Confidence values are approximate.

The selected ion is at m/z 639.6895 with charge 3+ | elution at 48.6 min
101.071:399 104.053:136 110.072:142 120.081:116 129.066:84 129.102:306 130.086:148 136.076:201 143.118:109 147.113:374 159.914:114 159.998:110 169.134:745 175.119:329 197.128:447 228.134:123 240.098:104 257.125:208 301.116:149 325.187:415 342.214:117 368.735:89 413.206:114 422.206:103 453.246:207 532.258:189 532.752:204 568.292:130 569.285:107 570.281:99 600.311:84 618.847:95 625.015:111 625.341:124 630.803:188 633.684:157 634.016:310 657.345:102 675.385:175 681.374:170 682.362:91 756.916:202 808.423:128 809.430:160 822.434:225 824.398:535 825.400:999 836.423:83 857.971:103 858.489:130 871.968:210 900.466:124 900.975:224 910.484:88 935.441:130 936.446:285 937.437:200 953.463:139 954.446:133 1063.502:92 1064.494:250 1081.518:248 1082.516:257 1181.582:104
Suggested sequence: VPRRAVGPSSTQLYMVR
How sure: confident
Other candidates: none close
Molecular formula: C83H141N27O23S | Precursor error: +2.7 ppm | Matched intensity: 40% | Bond coverage: 9 of 16 | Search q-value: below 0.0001 | Residues whose order the peaks leave open: V1-P2, R3-G7, P8-S10
Labelled peaks: immonium Q = 101.071 | immonium M = 104.053 | immonium Y = 136.076 | a2 = 169.134 | y1 = 175.119 | b2 = 197.128 | internal-AVG = 228.134 | internal-AVGP = 325.187 | b7²⁺ = 368.735 | y4 = 568.292 | b12²⁺ = 618.847 | prec-H2O³⁺ = 633.684 | prec-NH3³⁺ = 634.016 | b13²⁺ = 675.385 | y5 = 681.374 | b14²⁺ = 756.916 | y6 = 809.430 | b15²⁺ = 822.434 | b16²⁺ = 871.968 | y16-NH3²⁺ = 900.975 | y7 = 910.484 | y10 = 1181.582

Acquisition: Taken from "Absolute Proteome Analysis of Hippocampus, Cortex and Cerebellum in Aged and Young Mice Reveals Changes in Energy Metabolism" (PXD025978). Source organism: Mus musculus. Experimental condition: strain: C57BL/10J; extract: SDS lysate, MED FASP LysC and trypsin digest. Proteins were digested with trypsin. Mass spectrometer Q Exactive HF, fragmentation HCD.